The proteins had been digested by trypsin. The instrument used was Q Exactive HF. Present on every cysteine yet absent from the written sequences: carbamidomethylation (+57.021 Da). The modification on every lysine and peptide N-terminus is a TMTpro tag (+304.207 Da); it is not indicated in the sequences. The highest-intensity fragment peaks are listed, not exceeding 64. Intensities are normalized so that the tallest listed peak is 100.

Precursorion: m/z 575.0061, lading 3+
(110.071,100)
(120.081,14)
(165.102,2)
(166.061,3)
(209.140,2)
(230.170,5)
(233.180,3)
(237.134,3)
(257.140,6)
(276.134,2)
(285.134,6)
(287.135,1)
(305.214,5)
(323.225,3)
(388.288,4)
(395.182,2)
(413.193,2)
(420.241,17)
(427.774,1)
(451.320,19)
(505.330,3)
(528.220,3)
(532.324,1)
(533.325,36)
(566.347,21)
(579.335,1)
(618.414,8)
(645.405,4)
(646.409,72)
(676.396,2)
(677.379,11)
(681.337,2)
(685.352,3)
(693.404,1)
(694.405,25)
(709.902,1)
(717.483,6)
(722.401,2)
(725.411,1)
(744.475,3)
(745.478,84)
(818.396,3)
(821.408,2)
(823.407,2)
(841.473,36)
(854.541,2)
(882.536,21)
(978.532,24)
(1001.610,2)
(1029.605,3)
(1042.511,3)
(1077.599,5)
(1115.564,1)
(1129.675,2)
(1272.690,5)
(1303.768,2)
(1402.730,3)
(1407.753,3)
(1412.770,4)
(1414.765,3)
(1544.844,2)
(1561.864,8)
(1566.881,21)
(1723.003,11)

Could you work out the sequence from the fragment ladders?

Precursor m/z 575.0061 at 3+ works out to 1721.996 Da neutral mass.

y ions: C-terminus first, starting mass water plus a proton (19.018):
y1 451.320: +432.302 = K(+304.21)
y2 566.347: +115.027 = D
y3 694.405: +128.058 = Q
y4 841.473: +147.068 = F
y5 978.532: +137.059 = H
y6 1077.599: +99.067 = V
y8 1303.768: +226.169 = maybe L/I + L/I
Beyond the last y ion, up to the whole peptide (MH+): 419.24 = D with the terminal +304.21

The b ions, taken from the N-terminus, build up from a proton (1.007):
b1 420.241: +419.234 = D with the terminal +304.21
b2 533.325: +113.084 = L/I
b3 646.409: +113.084 = L/I
b4 745.478: +99.069 = V
b5 882.536: +137.058 = H
b6 1029.605: +147.069 = F
b8 1272.690: +243.085 = possibly D + Q, or E + N, or G + W
Subtracting water and the last b ion from MH+: 432.30 = K(+304.21)

Matched to DLIVHFQDK, 1721.996 Da calc. Caveat: nothing in these steps tells L from I.

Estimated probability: 99%
Matched peaks:
mz,ion
110.071,H immonium
745.478,b4
646.409,b3
533.325,b2
841.473,y4
694.405,y3
978.532,y5
566.347,y2
882.536,b5
451.320,y1
420.241,b1
120.081,F immonium
1723.003,p
677.379,y3-NH3
618.414,a3
717.483,a4
285.134,internal-HF
257.140,internal-HF-CO
1272.690,b8
305.214,tag ion
1077.599,y6
1029.605,b6
237.134,internal-VH
528.220,internal-HFQD
505.330,a2
1001.610,a6
676.396,y3-H2O
209.140,internal-VH-CO
854.541,a5
1303.768,y8
413.193,internal-HFQ
276.134,internal-FQ
579.335,b7(2+)